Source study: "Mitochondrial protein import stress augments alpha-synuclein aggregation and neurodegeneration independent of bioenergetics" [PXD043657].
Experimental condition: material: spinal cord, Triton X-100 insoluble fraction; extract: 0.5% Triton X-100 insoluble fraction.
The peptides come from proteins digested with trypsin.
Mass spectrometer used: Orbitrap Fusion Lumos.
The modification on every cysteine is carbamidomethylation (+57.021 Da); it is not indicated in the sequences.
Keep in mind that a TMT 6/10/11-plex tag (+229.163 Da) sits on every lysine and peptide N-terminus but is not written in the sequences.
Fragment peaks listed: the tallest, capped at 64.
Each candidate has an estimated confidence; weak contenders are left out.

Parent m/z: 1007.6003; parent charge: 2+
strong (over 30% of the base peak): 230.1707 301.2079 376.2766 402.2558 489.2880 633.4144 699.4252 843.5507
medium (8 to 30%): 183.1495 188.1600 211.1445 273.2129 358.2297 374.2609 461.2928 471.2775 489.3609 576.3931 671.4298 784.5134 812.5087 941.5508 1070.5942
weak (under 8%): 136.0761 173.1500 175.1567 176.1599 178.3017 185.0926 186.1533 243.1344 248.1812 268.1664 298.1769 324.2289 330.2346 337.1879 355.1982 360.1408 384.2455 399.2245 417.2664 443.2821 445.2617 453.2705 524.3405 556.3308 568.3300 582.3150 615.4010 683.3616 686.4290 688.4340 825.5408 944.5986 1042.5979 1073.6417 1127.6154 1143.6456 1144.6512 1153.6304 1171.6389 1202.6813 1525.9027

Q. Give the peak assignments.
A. PL-CO internal at 183.1495; SP internal at 185.0926; PL internal at 211.1445; whole tag at 230.1707; IE internal at 243.1344; PIG internal at 268.1664; a_1 at 273.2129; SPL internal at 298.1769; b_1 at 301.2079; PLI internal at 324.2289; PIGS internal at 355.1982; EET internal at 360.1408; a_2 at 374.2609; y_1 at 376.2766; b_2-H2O at 384.2455; TSPL internal at 399.2245; b_2 at 402.2558; PLIE internal at 453.2705; a_3 at 461.2928; b_3-H2O at 471.2775; b_3 at 489.2880; y_2 at 489.3609; b_4-H2O at 568.3300; y_3 at 576.3931; PLIEE internal at 582.3150; y_4-H2O at 615.4010; y_4 at 633.4144; a_5 at 671.4298; PLIEET internal at 683.3616; b_5 at 699.4252; a_6 at 784.5134; b_6 at 812.5087; y_6-H2O at 825.5408; y_6 at 843.5507; b_7 at 941.5508; y_7 at 944.5986; a_8 at 1042.5979; b_8 at 1070.5942; y_8 at 1073.6417; a_9 at 1143.6456; a_9 iso1 at 1144.6512; b_9-H2O at 1153.6304; b_9 at 1171.6389; y_9 at 1202.6813; y_12 at 1525.9027

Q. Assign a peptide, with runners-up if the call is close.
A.
1. ATSPLIEETPIGSIK	very strong

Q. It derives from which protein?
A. Ankyrin-2 (Ank2, Q8C8R3), residues 1720 to 1734.

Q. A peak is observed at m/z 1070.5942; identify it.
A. The peak at m/z 1070.5942 is b_8: the first 8 residues (ATSPLIEE), charge 1+.

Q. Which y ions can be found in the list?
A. y1, y2, y3, y4, y6, y7, y8, y9 and y12.